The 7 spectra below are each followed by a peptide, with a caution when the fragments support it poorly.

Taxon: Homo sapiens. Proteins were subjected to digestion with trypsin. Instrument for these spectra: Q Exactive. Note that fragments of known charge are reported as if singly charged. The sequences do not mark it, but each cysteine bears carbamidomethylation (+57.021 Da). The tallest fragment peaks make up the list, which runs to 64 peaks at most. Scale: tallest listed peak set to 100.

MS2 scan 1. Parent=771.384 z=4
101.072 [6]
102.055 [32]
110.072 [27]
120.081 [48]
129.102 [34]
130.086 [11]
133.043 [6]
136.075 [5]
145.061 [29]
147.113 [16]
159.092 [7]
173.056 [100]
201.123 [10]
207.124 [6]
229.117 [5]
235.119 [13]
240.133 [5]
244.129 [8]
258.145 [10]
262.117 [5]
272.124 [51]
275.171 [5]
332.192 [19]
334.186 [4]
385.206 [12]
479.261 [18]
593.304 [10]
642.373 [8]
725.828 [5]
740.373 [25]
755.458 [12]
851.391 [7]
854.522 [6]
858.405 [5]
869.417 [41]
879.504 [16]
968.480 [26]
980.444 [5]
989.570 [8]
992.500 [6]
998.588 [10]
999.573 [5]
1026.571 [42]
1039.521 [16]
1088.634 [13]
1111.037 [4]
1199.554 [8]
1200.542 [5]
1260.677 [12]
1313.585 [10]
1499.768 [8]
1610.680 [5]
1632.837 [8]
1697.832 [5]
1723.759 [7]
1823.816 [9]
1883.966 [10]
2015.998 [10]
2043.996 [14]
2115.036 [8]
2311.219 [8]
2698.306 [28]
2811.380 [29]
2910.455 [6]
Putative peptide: DGVIEASINHEKGYVQSKEMIDIYSTR - 60%
Identified fragments:
ion	m/z
b2	173.056
b3	272.124
imm. E	102.055
a2	145.061
y24	2811.380
y23	2698.306
imm. H	110.072
b4	385.206
a3	244.129
imm. Q	101.072
y25	2910.455
imm. Y	136.075

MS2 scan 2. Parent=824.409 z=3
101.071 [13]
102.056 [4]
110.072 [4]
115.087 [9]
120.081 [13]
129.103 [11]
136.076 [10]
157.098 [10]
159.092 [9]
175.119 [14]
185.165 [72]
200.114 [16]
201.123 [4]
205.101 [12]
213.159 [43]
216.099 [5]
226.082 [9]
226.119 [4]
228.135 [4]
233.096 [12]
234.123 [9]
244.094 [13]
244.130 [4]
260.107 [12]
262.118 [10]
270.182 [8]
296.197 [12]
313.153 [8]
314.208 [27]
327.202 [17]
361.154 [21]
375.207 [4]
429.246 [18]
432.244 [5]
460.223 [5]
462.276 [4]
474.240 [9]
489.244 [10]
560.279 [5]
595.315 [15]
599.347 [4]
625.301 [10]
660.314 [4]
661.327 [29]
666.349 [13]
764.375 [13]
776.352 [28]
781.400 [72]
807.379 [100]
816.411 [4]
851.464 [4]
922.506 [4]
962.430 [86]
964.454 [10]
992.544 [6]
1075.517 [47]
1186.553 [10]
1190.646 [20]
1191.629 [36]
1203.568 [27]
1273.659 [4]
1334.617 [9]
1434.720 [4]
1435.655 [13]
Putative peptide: TVPCGNELHKFLIWDTAGQER - 90%
Identified fragments:
ion	m/z
y8	962.430
y9	1075.517
y6	661.327
y7	776.352
y1	175.119
imm. F	120.081
imm. Q	101.071
y4	489.244
imm. W	159.092
a3	270.182
y5	560.279
imm. H	110.072
imm. E	102.056
b2	201.123

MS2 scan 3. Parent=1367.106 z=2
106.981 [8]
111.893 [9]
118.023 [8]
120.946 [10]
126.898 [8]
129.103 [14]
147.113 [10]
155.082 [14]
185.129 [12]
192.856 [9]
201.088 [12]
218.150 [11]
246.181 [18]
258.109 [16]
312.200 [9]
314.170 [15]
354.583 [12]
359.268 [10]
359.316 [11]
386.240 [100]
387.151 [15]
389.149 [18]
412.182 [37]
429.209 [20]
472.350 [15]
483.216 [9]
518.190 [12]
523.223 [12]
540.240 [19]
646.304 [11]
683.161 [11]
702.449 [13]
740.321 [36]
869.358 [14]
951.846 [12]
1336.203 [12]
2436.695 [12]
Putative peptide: PGEQQAEEEEEEEMQEEMVLLVK - 90%
Identified fragments:
ion	m/z
b4	412.182
b7	740.321
b5	540.240
y2	246.181
int(EMQ)	389.149
y4	472.350
int(QEE)	387.151
b8	869.358
b2	155.082
y1-H2O	129.103
y6	702.449
int(EEMQ)	518.190
b5-NH3	523.223
y3	359.268
y1	147.113

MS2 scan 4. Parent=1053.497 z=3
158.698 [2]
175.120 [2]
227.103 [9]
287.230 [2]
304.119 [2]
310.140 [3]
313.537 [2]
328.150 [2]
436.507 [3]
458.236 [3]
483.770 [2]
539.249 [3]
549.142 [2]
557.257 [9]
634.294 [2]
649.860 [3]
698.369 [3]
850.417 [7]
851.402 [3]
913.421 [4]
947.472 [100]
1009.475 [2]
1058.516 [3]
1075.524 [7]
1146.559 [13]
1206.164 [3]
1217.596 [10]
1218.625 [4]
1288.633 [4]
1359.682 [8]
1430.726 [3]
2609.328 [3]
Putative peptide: GMPETTQPDKQCGQVAAAAAAQPPASHGPER - 90%
Identified fragments:
ion	m/z
y9	947.472
y11	1146.559
y12	1217.596
int(PETTQ)	557.257
int(PE)	227.103
y14	1359.682
y10	1075.524
y8	850.417
y13	1288.633
y15	1430.726
y10-NH3	1058.516
y4	458.236
int(PET-H2O)	310.140
y1	175.120
int(PET)	328.150

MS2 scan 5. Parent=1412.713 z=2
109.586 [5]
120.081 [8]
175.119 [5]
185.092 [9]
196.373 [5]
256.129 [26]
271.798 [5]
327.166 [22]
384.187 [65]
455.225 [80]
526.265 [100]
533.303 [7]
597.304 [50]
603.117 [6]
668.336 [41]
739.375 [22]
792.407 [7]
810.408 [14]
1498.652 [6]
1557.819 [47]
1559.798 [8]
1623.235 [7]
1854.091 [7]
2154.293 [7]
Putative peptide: (+42.01)-AAAAGAAAAAAAEGEAPAEMGALLLEKETR - 90%
Identified fragments:
ion	m/z
b7	526.265
b6	455.225
b5	384.187
b8	597.304
y14	1557.819
b9	668.336
b3	256.129
b4	327.166
b10	739.375
b11	810.408
b2	185.092
y4	533.303
b11-H2O	792.407
y1	175.119

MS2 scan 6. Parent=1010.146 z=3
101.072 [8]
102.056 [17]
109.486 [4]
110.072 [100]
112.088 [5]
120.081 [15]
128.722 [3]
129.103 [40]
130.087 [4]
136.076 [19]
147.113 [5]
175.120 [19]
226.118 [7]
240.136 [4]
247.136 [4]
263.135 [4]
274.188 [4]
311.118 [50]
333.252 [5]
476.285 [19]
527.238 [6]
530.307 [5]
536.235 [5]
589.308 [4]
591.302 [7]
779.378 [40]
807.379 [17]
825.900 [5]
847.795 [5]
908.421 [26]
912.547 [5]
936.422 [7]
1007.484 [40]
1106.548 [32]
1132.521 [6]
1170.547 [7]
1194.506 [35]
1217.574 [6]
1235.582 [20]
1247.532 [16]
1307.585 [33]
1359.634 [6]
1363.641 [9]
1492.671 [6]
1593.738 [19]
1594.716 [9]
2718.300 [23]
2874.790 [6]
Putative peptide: (+42.01)-MHPQSLAEEEIKTEQEVVEGMDISTR - 99%
Identified fragments:
ion	m/z
imm. H	110.072
b2	311.118
y9	1007.484
y7	779.378
b10	1194.506
b11	1307.585
y10	1106.548
y8	908.421
y24	2718.300
y11	1235.582
y14	1593.738
y4	476.285
y1	175.120
b7	807.379
imm. E	102.056
y12	1363.641
imm. Q	101.072
b8	936.422
int(PQ)	226.118
y5	591.302
y24++	1359.634
y13	1492.671
y11-H2O	1217.574
b4	536.235
imm. R-NH3	112.088

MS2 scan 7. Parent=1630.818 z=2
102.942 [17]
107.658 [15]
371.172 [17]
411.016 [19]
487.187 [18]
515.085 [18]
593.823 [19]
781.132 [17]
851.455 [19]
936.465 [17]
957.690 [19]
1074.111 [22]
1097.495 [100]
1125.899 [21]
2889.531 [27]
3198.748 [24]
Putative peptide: MKEIAEAYLGYPVTNAVITVPAYFNDSQR - 60%
Identified fragments:
ion	m/z
y9	1097.495
b8	936.465
b3-H2O	371.172